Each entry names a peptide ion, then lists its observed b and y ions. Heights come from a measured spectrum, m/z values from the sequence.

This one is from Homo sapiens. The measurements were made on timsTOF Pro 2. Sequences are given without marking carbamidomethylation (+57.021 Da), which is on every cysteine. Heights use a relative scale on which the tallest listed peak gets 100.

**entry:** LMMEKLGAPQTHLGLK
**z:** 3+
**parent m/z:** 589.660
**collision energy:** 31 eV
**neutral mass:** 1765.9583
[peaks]
447.2638;100 y8++
893.5203;96 y8
761.9241;95 y14++
1021.5789;84 y10
631.8826;68 y12++
245.1318;68 b2
874.4525;66 b8
567.8351;63 y11++
696.4039;61 y13++
482.7823;54 y9++
633.3099;52 b5
1262.7579;50 y12
567.3613;47 y5
430.3024;45 y4
1391.8005;44 y13
260.1969;42 y2
796.4676;39 y7
317.2183;35 y3
376.1723;35 b3
1134.6630;34 y11
827.4444;33 y15++
511.2931;31 y10++
746.3939;31 b6
803.4154;27 b7
505.2149;25 b4
668.4090;25 y6
964.5574;20 y9

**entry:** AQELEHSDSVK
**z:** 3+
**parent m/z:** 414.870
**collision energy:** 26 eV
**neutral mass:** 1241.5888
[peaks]
401.1905;100 y7++
571.2722;58 b5
522.2538;57 y9++
448.2402;51 y4
333.2133;45 y3
801.3737;36 y7
914.4578;31 y8
535.2722;28 y5
672.3311;27 y6
1043.5004;22 y9

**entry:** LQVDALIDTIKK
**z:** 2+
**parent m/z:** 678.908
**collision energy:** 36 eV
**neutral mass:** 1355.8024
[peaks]
830.5346;100 y7
604.3665;54 y5
456.2453;51 b4
901.5717;48 y8
489.3395;44 y4
717.4505;40 y6
1243.7256;39 y11
1115.6670;39 y10
275.2078;34 y2
242.1499;30 b2
1016.5986;28 y9
388.2918;24 y3
527.2824;20 b5
640.3665;13 b6

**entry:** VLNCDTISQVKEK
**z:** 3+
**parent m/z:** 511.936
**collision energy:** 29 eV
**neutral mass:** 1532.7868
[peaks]
718.4094;100 y6
503.3188;89 y4
604.3030;81 y10++
661.3245;57 y11++
703.3079;52 b6
359.7083;50 y6++
404.2504;44 y3
831.4935;40 y7
524.2877;39 y9++
631.3774;34 y5
1047.5681;31 y9
932.5411;28 y8

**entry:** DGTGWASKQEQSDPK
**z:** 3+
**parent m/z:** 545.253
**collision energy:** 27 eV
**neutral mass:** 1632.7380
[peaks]
559.2778;100 y10++
244.1656;59 y2
680.8282;55 y12++
831.3843;38 y7
523.7593;34 y9++
574.2831;30 y5
652.3175;29 y11++
759.8628;27 y14++
703.3257;25 y6
731.3521;24 y13++
1117.5483;20 y10
517.2042;19 b5
1046.5112;19 y9
588.2413;16 b6
803.3682;12 b8
931.4268;9 b9
274.1034;8 b3
1060.4694;8 b10

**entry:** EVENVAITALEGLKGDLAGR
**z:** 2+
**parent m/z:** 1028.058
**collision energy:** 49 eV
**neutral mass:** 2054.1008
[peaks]
588.3100;100 y6
571.2722;99 b5
642.3093;90 b6
886.5105;57 y9
829.4890;55 y8
716.4050;49 y7
1128.6372;47 y11
755.3934;45 b7
1015.5531;45 y10
1199.6743;34 y12
1524.8268;10 b15

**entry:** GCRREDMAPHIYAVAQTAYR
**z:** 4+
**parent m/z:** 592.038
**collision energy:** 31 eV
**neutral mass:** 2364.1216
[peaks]
605.7639;100 b10++
488.7080;99 b8++
387.6692;71 b6++
638.3256;63 y5
709.3628;44 y6
537.2344;37 b9++
808.4312;36 y7
453.1895;33 b7++
928.4382;30 b16++
879.4683;30 y8
662.3059;27 b11++
338.1823;27 y2
779.3561;26 b13++
1042.5316;24 y9
510.2671;23 y4
1155.6157;22 y10
695.3673;21 y12++
743.8375;19 b12++
905.3716;16 b7
774.3312;6 b6
976.4088;4 b8

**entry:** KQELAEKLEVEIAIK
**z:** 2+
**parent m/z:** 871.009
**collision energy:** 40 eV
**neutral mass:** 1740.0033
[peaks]
331.2340;100 y3
260.1969;85 y2
444.3181;75 y4
699.3672;65 b6
499.2875;61 b4
1042.6506;60 y9
940.5462;55 b8
672.4291;53 y6
386.2034;50 b3
914.5557;47 y8
827.4622;41 b7
801.4716;36 y7
1481.8210;32 b13
570.3246;27 b5
1171.6932;25 y10

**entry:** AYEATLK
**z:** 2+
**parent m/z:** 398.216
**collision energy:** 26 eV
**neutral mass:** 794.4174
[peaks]
561.3243;100 y5
724.3876;72 y6
432.2816;50 y4
260.1969;31 y2
361.2445;30 y3
364.1503;30 b3
649.3192;11 b6